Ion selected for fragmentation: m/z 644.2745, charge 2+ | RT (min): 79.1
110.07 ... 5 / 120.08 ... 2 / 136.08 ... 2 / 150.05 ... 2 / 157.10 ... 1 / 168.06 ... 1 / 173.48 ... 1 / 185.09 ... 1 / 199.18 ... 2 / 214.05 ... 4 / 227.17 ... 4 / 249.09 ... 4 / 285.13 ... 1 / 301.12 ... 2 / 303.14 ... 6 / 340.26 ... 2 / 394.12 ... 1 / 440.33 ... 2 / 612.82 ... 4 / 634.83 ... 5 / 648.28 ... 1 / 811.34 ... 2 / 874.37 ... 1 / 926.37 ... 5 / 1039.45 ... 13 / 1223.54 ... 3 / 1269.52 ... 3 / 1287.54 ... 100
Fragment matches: 303.14 -> y2, 648.28 -> y5, 811.34 -> y6, 926.37 -> y7, 1039.45 -> y8, 249.09 -> b2, 285.13 -> y2-H2O, 185.09 -> b2-CH4SO, 1287.54 -> precursor, 394.12 -> int(DYD), 110.07 -> imm H, 120.08 -> imm F, 136.08 -> imm Y
Putative peptide: TM(ox)LDYDMVHF
ID confidence: 99%
Mods: oxidation on M2
Precursor error: +2.6 ppm
Bonds covered: 5 of 9
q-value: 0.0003
Protein match: G2/mitotic-specific cyclin-B1 (CCNB1, P14635)
Location: 330-339
Species: Homo sapiens
Neutral mass: 1286.534 Da
Order taken from the database: T1-M2, D6-V8, H9-F10

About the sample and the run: Sampled organism(s): Homo sapiens. Conditions of this sample: run type: fraction series; strain: SK-N-MC expressing HLA-A*02:01; material: cells; health: Ewing sarcoma; treatment: untreated; extract: HLA class I peptides (bb7.2 immunoprecipitation); fraction: 3. Enzyme: none (no digestion step). MS used: Orbitrap Fusion.